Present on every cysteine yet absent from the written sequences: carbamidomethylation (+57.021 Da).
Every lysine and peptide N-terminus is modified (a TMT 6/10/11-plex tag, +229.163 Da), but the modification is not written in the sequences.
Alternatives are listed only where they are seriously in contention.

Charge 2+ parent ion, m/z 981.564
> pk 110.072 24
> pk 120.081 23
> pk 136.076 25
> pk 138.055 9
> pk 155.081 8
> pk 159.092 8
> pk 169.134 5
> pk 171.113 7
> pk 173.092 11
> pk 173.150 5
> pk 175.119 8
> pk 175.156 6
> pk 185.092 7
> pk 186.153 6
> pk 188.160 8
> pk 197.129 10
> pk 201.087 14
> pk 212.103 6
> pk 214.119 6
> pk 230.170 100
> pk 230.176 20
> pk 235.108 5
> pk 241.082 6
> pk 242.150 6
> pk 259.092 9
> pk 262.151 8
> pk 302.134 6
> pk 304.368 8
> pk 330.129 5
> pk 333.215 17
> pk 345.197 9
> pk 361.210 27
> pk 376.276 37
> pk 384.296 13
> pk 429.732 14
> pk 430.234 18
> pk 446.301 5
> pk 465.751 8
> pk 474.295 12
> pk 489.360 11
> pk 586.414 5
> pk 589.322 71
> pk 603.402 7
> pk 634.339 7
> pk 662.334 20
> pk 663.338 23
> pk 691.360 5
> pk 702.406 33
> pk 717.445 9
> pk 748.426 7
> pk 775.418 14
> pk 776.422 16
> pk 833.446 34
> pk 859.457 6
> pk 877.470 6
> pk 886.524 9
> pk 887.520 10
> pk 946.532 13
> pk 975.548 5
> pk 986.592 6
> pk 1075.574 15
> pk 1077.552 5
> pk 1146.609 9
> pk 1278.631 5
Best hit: MLDLMLEAVNNIK [99%]
Modified residues: only the fixed ones
Molecular formula: C81[13C]8H154N18[15N]2O24S2
Bond coverage: 12 of 12
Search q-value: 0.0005
From protein: Polypeptide N-acetylgalactosaminyltransferase 3 (GALNT3, Q14435)
Stretches of unproven order: none
Peak assignments: [(376.276, "y1"), (489.360, "y2"), (603.402, "y3"), (717.445, "y4"), (361.210, "b1"), (474.295, "b2"), (589.322, "b3"), (702.406, "b4"), (833.446, "b5"), (946.532, "b6"), (1075.574, "b7"), (1146.609, "b8"), (333.215, "a1"), (446.301, "a2"), (230.170, "tag ion")]

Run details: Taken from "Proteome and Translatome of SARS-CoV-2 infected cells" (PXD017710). The sample was obtained from Homo sapiens. Proteolysis was carried out with trypsin. These are HCD spectra acquired on Q Exactive HF.